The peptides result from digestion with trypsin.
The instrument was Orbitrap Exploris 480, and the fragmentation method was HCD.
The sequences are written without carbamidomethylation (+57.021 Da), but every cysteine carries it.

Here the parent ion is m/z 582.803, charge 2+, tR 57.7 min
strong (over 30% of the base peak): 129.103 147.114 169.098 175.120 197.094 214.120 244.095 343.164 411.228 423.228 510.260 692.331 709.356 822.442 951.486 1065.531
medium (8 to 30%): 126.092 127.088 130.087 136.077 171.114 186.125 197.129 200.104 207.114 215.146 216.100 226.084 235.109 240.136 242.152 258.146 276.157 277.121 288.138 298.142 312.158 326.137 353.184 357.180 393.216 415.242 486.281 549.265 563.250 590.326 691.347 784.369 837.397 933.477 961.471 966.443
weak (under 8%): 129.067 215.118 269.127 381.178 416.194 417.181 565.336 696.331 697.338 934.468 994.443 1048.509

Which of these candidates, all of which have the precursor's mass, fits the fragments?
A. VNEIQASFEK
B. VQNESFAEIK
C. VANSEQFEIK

A, that is, VNEIQASFEK.

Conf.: confident, 99%
Fragment matches: y1-H2O = 129.103, y1-NH3 = 130.087, y1 = 147.114, a2 = 186.125, b2-NH3 = 197.094, internal QA = 200.104, internal SF-CO = 207.114, b2 = 214.120, internal NE-CO = 216.100, internal NE-H2O = 226.084, internal SF = 235.109, internal IQ = 242.152, internal NE = 244.095, y2-H2O = 258.146, y2 = 276.157, internal FE = 277.121, b3-NH3 = 326.137, b3 = 343.164, internal NEI = 357.180, y3 = 423.228, y4 = 510.260, y6-H2O = 691.347, y6-NH3 = 692.331, y6 = 709.356, y7 = 822.442, y8-H2O = 933.477, y8 = 951.486, y9-NH3 = 1048.509, y9 = 1065.531